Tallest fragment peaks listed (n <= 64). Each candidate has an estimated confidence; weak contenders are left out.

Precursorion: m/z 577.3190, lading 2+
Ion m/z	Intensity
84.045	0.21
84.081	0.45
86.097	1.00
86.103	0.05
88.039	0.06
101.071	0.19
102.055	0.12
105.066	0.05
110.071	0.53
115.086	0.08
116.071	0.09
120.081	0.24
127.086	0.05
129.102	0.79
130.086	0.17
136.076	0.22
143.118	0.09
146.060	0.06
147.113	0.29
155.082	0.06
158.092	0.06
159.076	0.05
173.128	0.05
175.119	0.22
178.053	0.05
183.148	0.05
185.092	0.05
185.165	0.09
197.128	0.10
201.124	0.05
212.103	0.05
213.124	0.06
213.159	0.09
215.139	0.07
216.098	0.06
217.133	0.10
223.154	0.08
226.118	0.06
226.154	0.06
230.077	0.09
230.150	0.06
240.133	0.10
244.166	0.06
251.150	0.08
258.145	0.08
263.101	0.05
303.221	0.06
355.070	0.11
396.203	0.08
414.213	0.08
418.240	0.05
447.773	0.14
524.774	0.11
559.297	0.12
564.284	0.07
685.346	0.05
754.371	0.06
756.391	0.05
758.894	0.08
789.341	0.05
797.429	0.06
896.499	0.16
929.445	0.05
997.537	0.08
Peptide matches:
1) [Carbamidomethyl]-VTVEIHGVSR [medium, 65%]
What each peak is: 175.119 -> y1; 418.240 -> y4; 797.429 -> y7; 896.499 -> y8; 997.537 -> y9; 258.145 -> b2; 158.092 -> y1-NH3; 240.133 -> b2-H2O; 129.102 -> a1; 230.150 -> a2; 84.045 -> Imm-E-H2O; 86.097 -> Imm-L/I; 102.055 -> Imm-E; 110.071 -> Imm-H

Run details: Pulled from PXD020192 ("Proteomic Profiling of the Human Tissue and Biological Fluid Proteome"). The sample material stems from Homo sapiens. The sample: material: medulla oblongata; clinical group: normal. The proteins were cleaved with trypsin. Instrument: Q Exactive HF; fragmentation: HCD.